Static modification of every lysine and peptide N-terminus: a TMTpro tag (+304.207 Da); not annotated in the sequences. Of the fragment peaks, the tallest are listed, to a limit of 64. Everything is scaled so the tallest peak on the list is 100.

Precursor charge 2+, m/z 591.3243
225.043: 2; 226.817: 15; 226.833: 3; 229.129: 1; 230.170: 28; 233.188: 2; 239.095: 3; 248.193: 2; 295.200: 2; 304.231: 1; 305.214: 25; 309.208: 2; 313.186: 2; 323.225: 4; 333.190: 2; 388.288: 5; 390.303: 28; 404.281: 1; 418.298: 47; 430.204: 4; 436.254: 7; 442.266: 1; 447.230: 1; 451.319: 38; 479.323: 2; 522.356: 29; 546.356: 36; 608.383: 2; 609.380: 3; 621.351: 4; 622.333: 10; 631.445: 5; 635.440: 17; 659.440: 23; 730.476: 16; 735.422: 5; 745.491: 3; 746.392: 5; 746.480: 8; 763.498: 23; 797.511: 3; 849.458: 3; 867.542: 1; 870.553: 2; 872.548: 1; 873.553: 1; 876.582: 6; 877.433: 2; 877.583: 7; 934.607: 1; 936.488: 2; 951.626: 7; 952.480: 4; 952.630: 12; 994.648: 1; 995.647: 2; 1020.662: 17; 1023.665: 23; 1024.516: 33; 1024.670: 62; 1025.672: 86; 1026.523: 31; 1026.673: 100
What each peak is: 229.13 y2-NH3, 305.21 tag ion, 333.19 y3, 430.20 y4-NH3, 436.25 b1, 447.23 y4, 622.33 b2, 735.42 b3, 746.39 y6, 849.46 b4, 936.49 b5
Interpretation: MWINSAR [good]
Molecular formula: C46[13C]7H85N13[15N]2O13S
Intensity explained: 8%
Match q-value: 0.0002
Precursor neutral mass: 1180.634 Da
Stretches of unproven order: A6-R7

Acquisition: enzyme=trypsin. Instrument used: Orbitrap Fusion Lumos.